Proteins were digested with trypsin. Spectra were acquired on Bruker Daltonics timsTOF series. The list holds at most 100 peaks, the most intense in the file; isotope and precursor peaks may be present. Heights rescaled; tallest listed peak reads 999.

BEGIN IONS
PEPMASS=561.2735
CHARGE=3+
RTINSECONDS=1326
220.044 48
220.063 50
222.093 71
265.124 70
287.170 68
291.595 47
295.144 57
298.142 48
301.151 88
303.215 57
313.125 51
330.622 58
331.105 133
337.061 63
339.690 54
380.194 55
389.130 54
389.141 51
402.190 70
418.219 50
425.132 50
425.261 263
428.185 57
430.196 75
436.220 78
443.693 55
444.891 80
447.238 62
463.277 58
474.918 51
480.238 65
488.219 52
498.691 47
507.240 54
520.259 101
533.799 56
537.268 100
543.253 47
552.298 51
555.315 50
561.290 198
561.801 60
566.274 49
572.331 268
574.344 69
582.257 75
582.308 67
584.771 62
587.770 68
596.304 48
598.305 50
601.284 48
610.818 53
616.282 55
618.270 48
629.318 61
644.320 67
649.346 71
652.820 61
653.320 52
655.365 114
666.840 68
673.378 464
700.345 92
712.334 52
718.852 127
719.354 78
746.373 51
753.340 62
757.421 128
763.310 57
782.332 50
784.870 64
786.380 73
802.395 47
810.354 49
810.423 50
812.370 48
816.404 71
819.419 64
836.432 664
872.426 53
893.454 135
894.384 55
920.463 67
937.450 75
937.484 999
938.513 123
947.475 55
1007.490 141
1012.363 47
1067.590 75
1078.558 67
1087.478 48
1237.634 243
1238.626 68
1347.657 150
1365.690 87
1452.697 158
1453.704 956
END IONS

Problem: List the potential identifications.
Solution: EVSEDGKTYTFHLR - 99%

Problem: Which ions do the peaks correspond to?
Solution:
287.170  internal GKT
298.142  b3-H2O
301.151  internal DGK
389.130  internal SEDG
425.261  y3
572.331  y4
655.365  y5-H2O
673.378  y5
718.852  y12-NH3 2+
719.354  y12-NH3 2+ iso1
819.419  y6-NH3
836.432  y6
920.463  y7-NH3
937.484  y7
1237.634  y10
1453.704  y12